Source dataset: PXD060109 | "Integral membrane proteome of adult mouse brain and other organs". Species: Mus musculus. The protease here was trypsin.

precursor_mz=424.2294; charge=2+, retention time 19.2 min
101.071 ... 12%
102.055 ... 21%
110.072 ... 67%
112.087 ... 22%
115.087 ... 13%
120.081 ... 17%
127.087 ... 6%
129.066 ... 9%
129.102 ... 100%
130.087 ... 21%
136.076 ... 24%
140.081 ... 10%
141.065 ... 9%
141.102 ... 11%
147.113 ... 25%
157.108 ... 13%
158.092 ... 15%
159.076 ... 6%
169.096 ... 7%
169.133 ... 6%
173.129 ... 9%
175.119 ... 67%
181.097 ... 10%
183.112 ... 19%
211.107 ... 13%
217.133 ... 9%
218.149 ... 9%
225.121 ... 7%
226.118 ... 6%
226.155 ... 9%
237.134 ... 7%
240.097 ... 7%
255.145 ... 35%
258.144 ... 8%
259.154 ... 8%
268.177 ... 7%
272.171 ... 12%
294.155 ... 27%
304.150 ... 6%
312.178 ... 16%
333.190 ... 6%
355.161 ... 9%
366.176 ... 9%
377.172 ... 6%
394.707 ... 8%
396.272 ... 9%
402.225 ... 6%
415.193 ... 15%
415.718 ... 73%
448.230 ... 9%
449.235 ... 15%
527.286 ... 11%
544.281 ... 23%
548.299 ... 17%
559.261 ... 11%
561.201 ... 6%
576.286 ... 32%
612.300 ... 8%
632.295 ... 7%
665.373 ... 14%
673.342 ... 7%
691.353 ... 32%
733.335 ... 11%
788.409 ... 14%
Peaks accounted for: imm Q (101.07) | imm R-NH3 (112.09) | imm F (120.08) | y1-H2O+ (157.11) | y1-NH3+ (158.09) | y1+ (175.12) | y2-NH3+ (255.15) | y2+ (272.17) | p-NH3++ (415.72) | b4+ (448.23) | y5+ (544.28) | b5-NH3+ (559.26) | b5+ (576.29) | b6+ (673.34) | y6+ (691.35)
Match: RFSGQPR (confidence 99%)
Modifications: none | Elemental formula: C36H58N14O10 | Theoretical neutral mass: 846.4460 Da | Share of listed intensity explained: 36% | Bond coverage: 5 of 6 | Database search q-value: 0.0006 | From protein: E3 ubiquitin-protein ligase RNF170 (Rnf170, Q8CBG9) | Observed mass: 846.444 Da | Residues whose order the peaks leave open: S3-G4